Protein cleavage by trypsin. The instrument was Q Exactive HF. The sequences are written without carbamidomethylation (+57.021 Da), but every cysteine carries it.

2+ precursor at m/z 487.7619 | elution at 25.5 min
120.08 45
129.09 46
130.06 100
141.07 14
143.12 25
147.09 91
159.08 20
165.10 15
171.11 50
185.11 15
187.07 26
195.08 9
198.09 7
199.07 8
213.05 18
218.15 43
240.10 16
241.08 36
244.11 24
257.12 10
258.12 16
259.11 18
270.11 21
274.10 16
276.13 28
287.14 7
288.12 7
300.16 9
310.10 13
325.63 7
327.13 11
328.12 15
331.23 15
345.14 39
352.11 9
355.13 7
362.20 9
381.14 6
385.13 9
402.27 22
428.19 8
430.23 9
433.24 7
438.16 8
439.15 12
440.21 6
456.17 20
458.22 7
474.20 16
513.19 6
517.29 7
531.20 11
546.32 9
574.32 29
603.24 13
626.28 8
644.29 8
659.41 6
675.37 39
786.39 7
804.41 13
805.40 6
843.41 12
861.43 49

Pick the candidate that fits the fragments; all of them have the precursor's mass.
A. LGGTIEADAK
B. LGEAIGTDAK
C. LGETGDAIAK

Option C, LGETGDAIAK.

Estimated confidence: 99%
Identified fragments:
| m/z | ion |
|---|---|
| 143.12 | a2+ |
| 171.11 | b2+ |
| 218.15 | y2+ |
| 274.10 | int(TGD) |
| 288.12 | int(GET) |
| 300.16 | b3+ |
| 331.23 | y3+ |
| 402.27 | y4+ |
| 430.23 | a5+ |
| 440.21 | b5-H2O+ |
| 458.22 | b5+ |
| 517.29 | y5+ |
| 574.32 | y6+ |
| 626.28 | b7-H2O+ |
| 644.29 | b7+ |
| 675.37 | y7+ |
| 786.39 | y8-H2O+ |
| 804.41 | y8+ |
| 861.43 | y9+ |